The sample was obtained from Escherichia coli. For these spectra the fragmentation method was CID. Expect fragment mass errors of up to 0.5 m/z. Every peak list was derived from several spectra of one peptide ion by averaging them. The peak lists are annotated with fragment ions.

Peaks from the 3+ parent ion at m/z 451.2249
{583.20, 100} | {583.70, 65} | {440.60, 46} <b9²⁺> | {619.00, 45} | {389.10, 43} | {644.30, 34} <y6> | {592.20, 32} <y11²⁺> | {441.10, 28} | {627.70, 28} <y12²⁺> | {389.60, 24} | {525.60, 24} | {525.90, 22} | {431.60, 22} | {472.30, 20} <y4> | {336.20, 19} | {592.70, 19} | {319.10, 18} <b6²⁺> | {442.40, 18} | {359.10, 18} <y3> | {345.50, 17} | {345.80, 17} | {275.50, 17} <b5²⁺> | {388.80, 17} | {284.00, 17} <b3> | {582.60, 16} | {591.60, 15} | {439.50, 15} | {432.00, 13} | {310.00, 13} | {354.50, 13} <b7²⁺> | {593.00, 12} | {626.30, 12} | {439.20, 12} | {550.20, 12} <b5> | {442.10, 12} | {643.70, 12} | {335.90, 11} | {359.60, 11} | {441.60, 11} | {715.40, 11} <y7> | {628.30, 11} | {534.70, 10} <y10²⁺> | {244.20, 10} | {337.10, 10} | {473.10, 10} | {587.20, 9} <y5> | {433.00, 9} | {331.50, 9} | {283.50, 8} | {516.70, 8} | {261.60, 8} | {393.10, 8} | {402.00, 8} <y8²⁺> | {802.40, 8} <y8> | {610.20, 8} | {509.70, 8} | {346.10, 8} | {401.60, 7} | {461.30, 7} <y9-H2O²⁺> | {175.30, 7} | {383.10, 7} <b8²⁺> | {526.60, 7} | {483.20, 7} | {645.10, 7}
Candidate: PADEHSAGDIIAR - 0.99
Modified residues: none; Chemical formula: C56H90N18O21; Intensity explained: 28%; Protein match: Protein phosphatase CheZ (cheZ, P0A9H9); Protein's organism: Escherichia coli; Order not shown by the fragments: E4-H5, I11-R13